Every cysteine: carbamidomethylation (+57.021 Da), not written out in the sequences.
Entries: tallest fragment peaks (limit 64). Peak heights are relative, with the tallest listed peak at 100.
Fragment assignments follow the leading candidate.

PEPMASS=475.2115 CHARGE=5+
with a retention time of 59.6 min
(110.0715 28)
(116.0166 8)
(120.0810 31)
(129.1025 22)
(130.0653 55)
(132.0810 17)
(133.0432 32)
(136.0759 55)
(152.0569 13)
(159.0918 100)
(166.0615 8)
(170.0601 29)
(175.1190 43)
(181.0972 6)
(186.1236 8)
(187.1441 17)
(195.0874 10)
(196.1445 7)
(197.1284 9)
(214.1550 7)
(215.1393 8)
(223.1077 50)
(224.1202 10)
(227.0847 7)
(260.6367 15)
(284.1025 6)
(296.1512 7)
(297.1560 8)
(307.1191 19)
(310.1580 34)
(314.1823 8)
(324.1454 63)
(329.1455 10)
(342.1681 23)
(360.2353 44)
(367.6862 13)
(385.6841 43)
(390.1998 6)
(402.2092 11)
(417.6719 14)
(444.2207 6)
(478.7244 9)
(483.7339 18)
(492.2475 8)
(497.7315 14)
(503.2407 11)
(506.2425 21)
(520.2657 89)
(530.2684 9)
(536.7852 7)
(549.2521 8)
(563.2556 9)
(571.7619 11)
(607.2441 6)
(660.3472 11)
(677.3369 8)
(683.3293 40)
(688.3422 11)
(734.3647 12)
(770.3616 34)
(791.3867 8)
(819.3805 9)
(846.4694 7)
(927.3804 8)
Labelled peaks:
| m/z | ion |
|---|---|
| 175.12 | y(1) |
| 360.24 | y(3) |
| 520.27 | y(4) |
| 260.64 | y(4) 2+ |
| 683.33 | y(5) |
| 342.17 | y(5) 2+ |
| 770.36 | y(6) |
| 385.68 | y(6) 2+ |
| 478.72 | y(7) 2+ |
| 324.15 | b(2) |
| 506.24 | b(8) 2+ |
| 571.76 | b(9) 2+ |
| 503.24 | y(4)-NH3 |
| 607.24 | y(9)-NH3 2+ |
| 497.73 | b(8)-NH3 2+ |
| 563.26 | b(9)-NH3 2+ |
| 296.15 | a(2) |
| 186.12 | internal GK |
| 444.22 | internal TGER |
| 530.27 | internal ERPF |
| 110.07 | Imm-H |
| 120.08 | Imm-F |
| 133.04 | Imm-C(cam) |
| 136.08 | Imm-Y |
| 159.09 | Imm-W |
Interpretation: WHTGERPFMCNWSYCGKR
Conf.: confident, 99%
Elemental formula: C104H146N32O27S3
Precursor error: +0.6 ppm
Explained intensity: 59%
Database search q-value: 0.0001

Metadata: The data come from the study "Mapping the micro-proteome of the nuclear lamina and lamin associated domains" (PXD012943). The sample was sourced from Mus musculus. Proximity labelling (BioID with BioSITe peptide enrichment) in mouse fibroblasts maps proteins at the nuclear lamina and lamin-associated domains (LADs). Cells expressing BirA-m6A-tracer with DD-Dam-LMNB1 were grown with or without shield-1 ligand, and compared with LAP2β-BioID and BirA-m6A-tracer-only controls. Proteins were subjected to digestion with trypsin. Precursors were fragmented using HCD; instrument: LTQ Orbitrap.